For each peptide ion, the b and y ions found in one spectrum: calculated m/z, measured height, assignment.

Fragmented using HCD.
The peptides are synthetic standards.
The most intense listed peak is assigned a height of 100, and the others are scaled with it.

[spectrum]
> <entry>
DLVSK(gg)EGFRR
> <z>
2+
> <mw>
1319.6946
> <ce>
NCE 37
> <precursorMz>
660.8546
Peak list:
1. 175.119;65 <y1>
2. 229.118;93 <b2>
3. 328.187;11 <b3>
4. 415.219;3 <b4>
5. 453.749;6 <y6²⁺>
6. 497.265;30 <y7²⁺>
7. 535.310;17 <y4>
8. 546.799;26 <y8²⁺>
9. 603.341;100 <y9²⁺>
10. 664.353;8 <y5>
11. 906.490;5 <y6>
12. 993.522;19 <y7>
13. 1092.591;5 <y8>
14. 1146.590;10 <b9>

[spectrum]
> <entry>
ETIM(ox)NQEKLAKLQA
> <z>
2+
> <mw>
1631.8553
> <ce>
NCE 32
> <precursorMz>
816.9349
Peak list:
1. 218.114;100 <y2>
2. 231.098;71 <b2>
3. 331.198;47 <y3>
4. 344.182;22 <b3>
5. 459.293;98 <y4>
6. 491.217;26 <b4>
7. 530.330;48 <y5>
8. 645.348;39 <y11²⁺>
9. 701.890;26 <y12²⁺>
10. 708.382;52 <b12²⁺>
11. 771.509;40 <y7>
12. 772.411;86 <b13²⁺>
13. 900.551;32 <y8>
14. 1103.540;29 <b9>
15. 1142.653;34 <y10>
16. 1174.577;69 <b10>

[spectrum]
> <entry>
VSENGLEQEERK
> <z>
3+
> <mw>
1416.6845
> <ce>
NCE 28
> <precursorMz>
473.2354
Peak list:
1. 147.113;1 <y1>
2. 187.108;7 <b2>
3. 303.214;3 <y2>
4. 409.704;1 <y6²⁺>
5. 432.257;2 <y3>
6. 494.757;6 <y8²⁺>
7. 551.778;18 <y9²⁺>
8. 561.299;3 <y4>
9. 616.299;28 <y10²⁺>
10. 659.815;100 <y11²⁺>
11. 689.358;5 <y5>
12. 818.400;7 <y6>
13. 931.484;1 <y7>
14. 988.506;3 <y8>
15. 1102.549;2 <y9>

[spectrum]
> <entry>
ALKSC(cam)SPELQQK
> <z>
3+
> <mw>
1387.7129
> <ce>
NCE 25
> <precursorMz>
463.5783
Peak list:
1. 147.113;6 <y1>
2. 185.128;15 <b2>
3. 258.661;5 <y4²⁺>
4. 275.171;8 <y2>
5. 280.647;6 <b5²⁺>
6. 324.163;12 <b6²⁺>
7. 371.708;100 <y6²⁺>
8. 372.689;5 <b7²⁺>
9. 400.255;3 <b4>
10. 403.230;11 <y3>
11. 415.224;6 <y7²⁺>
12. 437.210;6 <b8²⁺>
13. 493.752;2 <b9²⁺>
14. 516.314;53 <y4>
15. 560.286;15 <b5>
16. 602.803;73 <y10²⁺>
17. 645.357;29 <y5>
18. 647.318;44 <b6>
19. 659.345;23 <y11²⁺>
20. 742.409;89 <y6>
21. 829.441;5 <y7>
22. 873.413;9 <b8>
23. 1076.504;5 <y9>

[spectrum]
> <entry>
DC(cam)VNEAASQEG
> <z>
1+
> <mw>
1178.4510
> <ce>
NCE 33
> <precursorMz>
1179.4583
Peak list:
1. 276.065;98 <b2>
2. 333.140;24 <y3>
3. 375.133;71 <b3>
4. 420.173;28 <y4>
5. 489.176;30 <b4>
6. 618.219;100 <b5>
7. 689.256;82 <b6>
8. 760.293;58 <b7>
9. 847.325;23 <b8>

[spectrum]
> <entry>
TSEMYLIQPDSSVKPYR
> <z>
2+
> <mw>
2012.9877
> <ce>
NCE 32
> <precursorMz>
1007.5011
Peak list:
1. 175.119;5 <y1>
2. 189.087;6 <b2>
3. 318.130;35 <b3>
4. 338.182;1 <y2>
5. 435.235;38 <y3>
6. 449.170;22 <b4>
7. 524.775;4 <y9²⁺>
8. 563.330;11 <y4>
9. 588.804;1 <y10²⁺>
10. 612.233;20 <b5>
11. 645.346;2 <y11²⁺>
12. 662.398;2 <y5>
13. 701.888;2 <y12²⁺>
14. 725.317;20 <b6>
15. 749.430;3 <y6>
16. 783.420;2 <y13²⁺>
17. 836.462;31 <y7>
18. 838.401;6 <b7>
19. 951.489;5 <y8>
20. 966.460;1 <b8>
21. 1048.542;100 <y9>
22. 1176.601;47 <y10>
23. 1289.685;34 <y11>
24. 1402.769;16 <y12>
25. 1565.832;6 <y13>

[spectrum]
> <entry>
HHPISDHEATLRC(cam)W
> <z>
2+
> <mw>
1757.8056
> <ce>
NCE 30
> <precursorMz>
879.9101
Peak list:
1. 275.125;100 <b2>
2. 485.262;1 <b4>
3. 634.313;1 <y4>
4. 637.783;2 <y10²⁺>
5. 687.321;4 <b6>
6. 694.325;1 <y11²⁺>
7. 735.361;2 <y5>
8. 742.851;26 <y12²⁺>
9. 806.398;5 <y6>
10. 811.381;28 <y13²⁺>
11. 935.440;2 <y7>
12. 1072.499;20 <y8>
13. 1187.526;2 <y9>
14. 1274.558;5 <y10>
15. 1387.642;4 <y11>
16. 1484.695;89 <y12>

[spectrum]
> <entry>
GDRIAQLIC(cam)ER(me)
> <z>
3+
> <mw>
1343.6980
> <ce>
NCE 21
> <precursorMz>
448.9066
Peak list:
1. 189.135;3 <y1>
2. 239.608;6 <y3²⁺>
3. 257.143;1 <b5²⁺>
4. 296.150;17 <y4²⁺>
5. 318.177;6 <y2>
6. 321.172;15 <b6²⁺>
7. 352.692;6 <y5²⁺>
8. 377.714;28 <b7²⁺>
9. 416.721;2 <y6²⁺>
10. 434.256;6 <b8²⁺>
11. 442.241;2 <b4>
12. 478.208;100 <y3>
13. 513.278;7 <b5>
14. 514.271;2 <b9²⁺>
15. 586.832;1 <y9²⁺>
16. 591.292;50 <y4>
17. 641.337;31 <b6>
18. 704.376;24 <y5>
19. 754.421;49 <b7>
20. 832.435;1 <y6>
21. 867.505;3 <b8>

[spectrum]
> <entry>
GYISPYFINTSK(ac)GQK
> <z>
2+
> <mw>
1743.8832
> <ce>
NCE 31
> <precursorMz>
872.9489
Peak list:
1. 147.113;6 <y1>
2. 221.092;38 <b2>
3. 332.193;10 <y3>
4. 334.176;25 <b3>
5. 421.208;19 <b4>
6. 502.298;7 <y4>
7. 589.330;16 <y5>
8. 662.848;49 <y11²⁺>
9. 690.378;31 <y6>
10. 706.364;6 <y12²⁺>
11. 804.421;69 <y7>
12. 917.505;55 <y8>
13. 1064.573;68 <y9>
14. 1227.637;28 <y10>
15. 1324.690;100 <y11>
16. 1411.722;38 <y12>

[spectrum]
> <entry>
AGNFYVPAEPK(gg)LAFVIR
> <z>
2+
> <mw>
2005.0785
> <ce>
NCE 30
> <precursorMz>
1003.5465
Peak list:
1. 175.119;2 <y1>
2. 243.109;10 <b3>
3. 387.271;2 <y3>
4. 390.177;10 <b4>
5. 529.329;7 <y8²⁺>
6. 534.340;2 <y4>
7. 553.241;12 <b5>
8. 605.377;3 <y5>
9. 652.309;8 <b6>
10. 677.896;16 <y11²⁺>
11. 727.430;4 <y12²⁺>
12. 949.441;1 <b9>
13. 1057.652;24 <y8>
14. 1186.694;5 <y9>
15. 1257.731;3 <y10>
16. 1354.784;100 <y11>
17. 1453.853;11 <y12>
18. 1616.916;3 <y13>

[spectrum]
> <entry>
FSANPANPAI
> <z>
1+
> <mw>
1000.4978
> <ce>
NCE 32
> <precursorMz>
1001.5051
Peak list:
1. 132.102;2 <y1>
2. 203.139;8 <y2>
3. 235.108;30 <b2>
4. 300.192;100 <y3>
5. 306.145;13 <b3>
6. 414.235;48 <y4>
7. 420.188;80 <b4>
8. 517.241;34 <b5>
9. 582.325;77 <y6>
10. 588.278;73 <b6>
11. 696.367;3 <y7>
12. 702.321;56 <b7>
13. 870.410;5 <b9>

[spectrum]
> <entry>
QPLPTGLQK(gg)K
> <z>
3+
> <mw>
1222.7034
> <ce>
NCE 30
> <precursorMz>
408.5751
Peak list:
1. 147.113;19 <y1>
2. 226.119;4 <b2>
3. 315.700;11 <y4²⁺>
4. 339.203;14 <b3>
5. 389.251;46 <y2>
6. 394.735;8 <y6²⁺>
7. 443.261;100 <y7²⁺>
8. 499.803;7 <y8²⁺>
9. 517.309;37 <y3>
10. 594.325;18 <b6>
11. 630.393;37 <y4>
12. 687.415;54 <y5>
13. 707.409;3 <b7>
14. 788.462;41 <y6>
15. 885.515;8 <y7>